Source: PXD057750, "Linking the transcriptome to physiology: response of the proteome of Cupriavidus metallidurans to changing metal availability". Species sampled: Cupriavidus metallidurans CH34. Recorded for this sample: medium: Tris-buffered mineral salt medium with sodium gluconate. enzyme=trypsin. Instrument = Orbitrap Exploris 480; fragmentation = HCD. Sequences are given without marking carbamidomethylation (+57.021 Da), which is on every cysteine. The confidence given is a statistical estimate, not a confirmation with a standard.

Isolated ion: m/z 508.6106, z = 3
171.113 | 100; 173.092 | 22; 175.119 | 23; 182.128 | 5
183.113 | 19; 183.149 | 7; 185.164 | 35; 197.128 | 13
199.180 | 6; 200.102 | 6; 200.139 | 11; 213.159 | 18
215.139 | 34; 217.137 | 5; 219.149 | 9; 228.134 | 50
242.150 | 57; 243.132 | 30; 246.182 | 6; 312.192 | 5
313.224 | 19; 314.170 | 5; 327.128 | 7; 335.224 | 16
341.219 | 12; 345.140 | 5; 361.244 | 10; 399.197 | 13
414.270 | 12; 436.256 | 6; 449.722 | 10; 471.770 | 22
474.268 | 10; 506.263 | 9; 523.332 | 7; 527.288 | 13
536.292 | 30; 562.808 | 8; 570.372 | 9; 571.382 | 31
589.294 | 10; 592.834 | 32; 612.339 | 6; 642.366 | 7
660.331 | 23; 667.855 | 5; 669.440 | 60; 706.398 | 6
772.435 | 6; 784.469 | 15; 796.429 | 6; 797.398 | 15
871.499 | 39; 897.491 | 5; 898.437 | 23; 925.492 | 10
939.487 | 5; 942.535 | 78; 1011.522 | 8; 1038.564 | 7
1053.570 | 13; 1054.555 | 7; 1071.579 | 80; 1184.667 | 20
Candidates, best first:
* TAQVLLTHADLADR: firm
PTMs: none | Formula: C65H110N20O22 | Calculated monoisotopic mass: 1522.8104 Da | Error: -0.3 ppm | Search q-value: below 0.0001 | Protein match: Glutamate 5-kinase (proB, Q1LIQ1) | Species: Cupriavidus metallidurans | Neutral mass: 1522.810 Da
Peaks accounted for: 175.12 = y1; 660.33 = y6; 898.44 = y8; 173.09 = b2; 797.40 = y7; 399.20 = y7^2; 589.29 = y5; 449.72 = y8^2; 474.27 = y4; 506.26 = y9^2; 562.81 = y10^2; 1011.52 = y9; 612.34 = y11^2; 667.86 = y12-NH3^2
Apparently also in the isolation window: LGAVIEASDVRPAVK (3+, m/z 508.96): 171.11 = b2; 242.15 = b3; 246.18 = y2; 341.22 = b4; 414.27 = y4; 570.37 = y5; 669.44 = y6; 784.47 = y7; 871.50 = y8; 942.54 = y9; 1071.58 = y10; 1184.67 = y11